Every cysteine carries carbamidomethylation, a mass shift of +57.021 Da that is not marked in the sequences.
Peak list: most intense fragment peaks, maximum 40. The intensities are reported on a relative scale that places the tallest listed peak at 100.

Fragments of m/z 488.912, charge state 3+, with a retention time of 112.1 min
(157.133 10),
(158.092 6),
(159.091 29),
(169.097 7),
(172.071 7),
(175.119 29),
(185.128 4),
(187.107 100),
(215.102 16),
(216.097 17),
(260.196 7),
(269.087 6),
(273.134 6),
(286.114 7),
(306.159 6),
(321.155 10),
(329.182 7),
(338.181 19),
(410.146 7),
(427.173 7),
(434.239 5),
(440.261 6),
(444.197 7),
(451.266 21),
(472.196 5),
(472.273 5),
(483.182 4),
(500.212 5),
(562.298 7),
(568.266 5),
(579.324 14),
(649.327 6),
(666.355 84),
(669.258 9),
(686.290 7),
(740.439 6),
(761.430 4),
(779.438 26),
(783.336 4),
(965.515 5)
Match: DVGNNWLSQIYR (99%)
Mods: none | Formula: C65H97N19O20 | Monoisotopic mass: 1463.7157 Da | Explained intensity: 83% | Bond coverage: 8 of 11 | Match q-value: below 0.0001 | Taxon: Ruegeria pomeroyi | Precursor neutral mass: 1463.714 Da
Explained peaks:
158.092 y1-NH3
159.091 Imm-W
172.071 GN internal
175.119 y1
187.107 a2
215.102 b2
216.097 SQ internal
286.114 GNN internal
321.155 y2-NH3
329.182 LSQ internal
338.181 y2
434.239 y3-NH3
451.266 y3
472.196 GNNW internal
483.182 b5-NH3
500.212 b5
562.298 y4-NH3
579.324 y4
649.327 y5-NH3
666.355 y5
669.258 b6-NH3
686.290 b6
761.430 y6-H2O
779.438 y6
965.515 y7

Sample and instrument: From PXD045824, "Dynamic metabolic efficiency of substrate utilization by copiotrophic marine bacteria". Organisms in this study: Alteromonas macleodii and Ruegeria pomeroyi DSS-3. Conditions of this sample: strain: DSS-3; material: cells; medium: acetate. Proteins were proteolysed with trypsin. Acquisition instrument: Orbitrap Fusion.